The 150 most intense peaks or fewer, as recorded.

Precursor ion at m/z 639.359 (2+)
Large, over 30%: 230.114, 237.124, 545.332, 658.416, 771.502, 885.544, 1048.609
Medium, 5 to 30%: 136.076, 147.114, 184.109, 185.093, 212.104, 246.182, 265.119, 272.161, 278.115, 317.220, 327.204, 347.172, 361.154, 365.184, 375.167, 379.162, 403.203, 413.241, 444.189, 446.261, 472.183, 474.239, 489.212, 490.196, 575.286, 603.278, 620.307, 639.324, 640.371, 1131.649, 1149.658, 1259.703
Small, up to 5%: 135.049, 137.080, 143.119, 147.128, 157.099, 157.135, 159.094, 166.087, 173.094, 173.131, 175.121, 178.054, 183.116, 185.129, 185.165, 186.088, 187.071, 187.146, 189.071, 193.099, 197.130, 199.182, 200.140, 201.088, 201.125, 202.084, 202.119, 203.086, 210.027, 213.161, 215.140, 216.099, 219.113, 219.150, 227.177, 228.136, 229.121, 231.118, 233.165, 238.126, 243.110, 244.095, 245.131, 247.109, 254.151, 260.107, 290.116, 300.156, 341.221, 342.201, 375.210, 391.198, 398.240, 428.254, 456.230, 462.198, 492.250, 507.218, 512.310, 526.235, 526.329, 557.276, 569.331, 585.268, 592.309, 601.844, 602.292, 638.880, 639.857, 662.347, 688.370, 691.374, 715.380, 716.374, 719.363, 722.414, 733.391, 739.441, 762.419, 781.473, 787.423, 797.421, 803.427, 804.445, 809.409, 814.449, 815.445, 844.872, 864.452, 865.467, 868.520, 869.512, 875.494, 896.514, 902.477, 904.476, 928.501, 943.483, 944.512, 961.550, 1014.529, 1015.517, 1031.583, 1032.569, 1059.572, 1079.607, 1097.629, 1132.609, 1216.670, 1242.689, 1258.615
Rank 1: GATYNIVVEALK
Confidence in the match: likely
Fragment ions:
imm(Y)	136.076
imm(Y) isotope	137.080
y(1)	147.114
AL-CO internal	157.135
AT internal	173.094
AL internal	185.129
IV-CO internal	185.165
NI-CO internal	200.140
EA internal	201.088
VE-CO internal	201.125
a(3)	202.119
b(3)-H2O	212.104
IV internal	213.161
NI internal	228.136
VE internal	229.121
b(3)	230.114
b(3) isotope	231.118
TY-CO internal	237.124
TY-CO internal isotope	238.126
TY-H2O internal	247.109
TY internal	265.119
YN internal	278.115
VEA internal	300.156
NIV internal	327.204
TYN-H2O internal	361.154
b(4)-H2O	375.167
TYN internal	379.162
YNI internal	391.198
VEAL internal	413.241
b(5)-H2O	489.212
b(5)-NH3	490.196
TYNI internal	492.250
b(5)	507.218
a(6)	592.309
y(11)-H2O++	601.844
b(6)-H2O	602.292
b(6)-NH3	603.278
b(6)	620.307
y(6)	658.416
y(7)	771.502
y(8)-NH3	868.520
y(8)	885.544
y(9)-NH3	1031.583
y(9)	1048.609
y(10)-H2O	1131.649
y(10)	1149.658

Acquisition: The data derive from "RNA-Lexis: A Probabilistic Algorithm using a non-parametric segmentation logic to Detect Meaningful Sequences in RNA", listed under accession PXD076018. The sample comes from Homo sapiens. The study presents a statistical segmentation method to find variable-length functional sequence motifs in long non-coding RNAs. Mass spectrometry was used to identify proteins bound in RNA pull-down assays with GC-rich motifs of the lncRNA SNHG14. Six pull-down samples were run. The enzyme used for digestion was trypsin. Instrument for these spectra: Orbitrap Exploris 480. Note that fragments of known charge are reported as if singly charged.